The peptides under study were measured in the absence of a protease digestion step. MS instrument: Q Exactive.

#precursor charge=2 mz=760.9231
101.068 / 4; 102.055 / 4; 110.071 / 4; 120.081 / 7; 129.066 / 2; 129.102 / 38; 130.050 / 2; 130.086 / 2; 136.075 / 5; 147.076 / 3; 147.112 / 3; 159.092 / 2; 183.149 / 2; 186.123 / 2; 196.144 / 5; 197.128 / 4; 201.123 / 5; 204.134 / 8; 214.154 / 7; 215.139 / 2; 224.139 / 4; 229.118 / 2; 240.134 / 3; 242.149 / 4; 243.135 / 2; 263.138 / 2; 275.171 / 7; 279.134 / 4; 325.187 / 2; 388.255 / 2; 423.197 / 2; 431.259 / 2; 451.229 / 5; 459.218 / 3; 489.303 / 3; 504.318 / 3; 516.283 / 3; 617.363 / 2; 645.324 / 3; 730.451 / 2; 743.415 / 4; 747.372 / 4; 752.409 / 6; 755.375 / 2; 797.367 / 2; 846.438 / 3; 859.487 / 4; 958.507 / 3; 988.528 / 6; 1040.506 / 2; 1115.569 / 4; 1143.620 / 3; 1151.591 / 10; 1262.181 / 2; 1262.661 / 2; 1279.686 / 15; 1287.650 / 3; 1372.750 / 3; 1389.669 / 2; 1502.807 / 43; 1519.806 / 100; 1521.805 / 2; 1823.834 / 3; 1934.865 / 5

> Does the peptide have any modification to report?
No.

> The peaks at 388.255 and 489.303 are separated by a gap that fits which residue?
Gap of 101.048 observed, consistent with residue mass 101.048 for threonine (T).

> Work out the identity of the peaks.
y1 at 147.112, y2 at 204.134, y3 at 275.171, y4 at 388.255, y5 at 489.303, y6 at 617.363, y7 at 730.451, y8 at 859.487, y9 at 988.528, y10 at 1151.591, y11 at 1279.686, b2 at 242.149, y1-H2O at 129.102, y1-NH3 at 130.086, y2-H2O at 186.123, y11-NH3 at 1262.661, b2-H2O at 224.139, b4-NH3 at 516.283, b5-NH3 at 645.324, b9-H2O at 1115.569, a2 at 214.154, precursor-NH3 2+ at 752.409, E immonium at 102.055, Y immonium at 136.075

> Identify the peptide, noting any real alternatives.
1. QIKYEELQTLAGK (prob. 99%)

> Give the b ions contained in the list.
b2.

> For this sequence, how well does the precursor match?
Using the theoretical m/z of 760.9196, one obtains an error of +4.6 ppm.

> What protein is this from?
Keratin, type II cytoskeletal 8 (Krt8, P11679), residues 289 to 301.